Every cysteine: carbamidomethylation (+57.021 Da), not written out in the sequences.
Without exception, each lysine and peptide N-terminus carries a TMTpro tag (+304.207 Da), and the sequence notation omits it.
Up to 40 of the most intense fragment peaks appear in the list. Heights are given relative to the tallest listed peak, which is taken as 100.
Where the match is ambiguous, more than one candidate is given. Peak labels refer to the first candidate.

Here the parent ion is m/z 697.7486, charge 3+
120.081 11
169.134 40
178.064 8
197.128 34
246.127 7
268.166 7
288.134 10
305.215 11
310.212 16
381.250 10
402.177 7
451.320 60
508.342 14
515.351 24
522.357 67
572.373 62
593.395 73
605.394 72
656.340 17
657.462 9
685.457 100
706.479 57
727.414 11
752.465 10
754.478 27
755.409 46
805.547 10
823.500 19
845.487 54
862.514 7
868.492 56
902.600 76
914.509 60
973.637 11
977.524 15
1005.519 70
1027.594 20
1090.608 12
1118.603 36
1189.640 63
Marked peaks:
- y1 +K, 451.320
- y2 +A, 522.357
- y3 +A, 593.395
- y4 +L, 706.479
- y5 +V, 805.547
- y6 +P, 902.600
- y7 +A, 973.637
- b2 +PI, 515.351
- b3 +G, 572.373
- b4 +L, 685.457
- b5 +C, 845.487
- b6 +C, 1005.519
- b7 +I, 1118.603
- b8 +A, 1189.640
- a4, 657.462
- a6, 977.524
- a7, 1090.608
- internal-PV-28, 169.134
- internal-PV, 197.128
- internal-APV, 268.166
- internal-PVL, 310.212
- internal-IAPV, 381.250
- whole tag, 305.215
Rank 1: PIGLCCIAPVLAAK
Confidence in the match: 0.99
Other possibilities: none found
Modifications: only the fixed ones; Monoisotopic mass: 2090.2241 Da; Share of listed intensity explained: 69%; Cleavages seen: 12 of 13; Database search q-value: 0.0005

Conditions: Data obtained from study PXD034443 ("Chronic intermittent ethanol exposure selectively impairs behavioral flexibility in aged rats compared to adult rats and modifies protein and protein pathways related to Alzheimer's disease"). Organism of origin: Rattus norvegicus. Sample details: material: hippocampus; time: aged (70 weeks old at start); tmt mix: ethanol gavage and water gavage rats; fraction: 1. Digestion was done with trypsin. Instrument of acquisition: Q Exactive HF.